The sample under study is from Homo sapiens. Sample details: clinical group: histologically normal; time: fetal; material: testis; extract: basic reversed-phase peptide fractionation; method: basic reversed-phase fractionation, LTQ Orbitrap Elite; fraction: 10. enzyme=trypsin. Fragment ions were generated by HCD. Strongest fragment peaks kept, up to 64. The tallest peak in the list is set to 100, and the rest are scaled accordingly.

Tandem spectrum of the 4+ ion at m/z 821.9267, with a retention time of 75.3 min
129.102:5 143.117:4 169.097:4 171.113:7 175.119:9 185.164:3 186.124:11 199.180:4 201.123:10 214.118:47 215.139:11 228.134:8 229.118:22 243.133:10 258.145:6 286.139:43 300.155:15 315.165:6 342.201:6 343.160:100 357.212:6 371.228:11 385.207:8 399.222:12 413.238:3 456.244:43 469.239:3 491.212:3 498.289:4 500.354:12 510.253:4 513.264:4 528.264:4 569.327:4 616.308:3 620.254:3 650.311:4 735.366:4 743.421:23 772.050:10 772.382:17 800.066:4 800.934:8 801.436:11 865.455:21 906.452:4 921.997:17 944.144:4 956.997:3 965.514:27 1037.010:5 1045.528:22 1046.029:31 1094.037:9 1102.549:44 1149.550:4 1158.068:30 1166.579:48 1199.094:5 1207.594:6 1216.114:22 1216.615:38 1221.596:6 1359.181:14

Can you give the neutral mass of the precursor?
Neutral mass: 3283.678 Da; formula: (m/z − 1.00728) × 4.

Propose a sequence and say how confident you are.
{"(carb)-AVELLGDIVQNC(cam)SLEDSQIEKERDVILR": 0.99}

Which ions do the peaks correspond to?
  343.160 b3
  1166.579 y19++
  214.118 b2
  1102.549 y18++
  456.244 b4
  286.139 internal LGD
  1216.615 y20++ 13C
  1046.029 y17++ 13C
  1158.068 y19-NH3++
  965.514 y16++
  743.421 y12++
  1216.114 y20++
  229.118 internal VE
  1045.528 y17++
  865.455 y14++
  921.997 y15++
  399.222 internal LLGD
  500.354 y4
  215.139 internal EL-CO
  186.124 a2
  801.436 y13++ 13C
  371.228 internal IEK
  201.123 internal SL
  243.133 internal EL
  175.119 y1
  1094.037 y18-NH3++
  385.207 internal GDIV
  228.134 internal VQ
  800.934 y13++
  171.113 internal LG
  342.201 internal VEL
  315.165 a3
  258.145 internal EK
  1207.594 y20-NH3++
  1037.010 y17-NH3++
  569.327 b5
  735.366 y18+++
  143.117 internal LG-CO
  413.238 internal ELLG
  956.997 y16-NH3++

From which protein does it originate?
Cytochrome b-c1 complex subunit 1, mitochondrial (UQCRC1, P31930), residues 143 to 170.

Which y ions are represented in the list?
y1, y4, y12, y13, y14, y15, y16, y17, y18, y19 and y20.

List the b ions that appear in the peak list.
b2, b3, b4 and b5.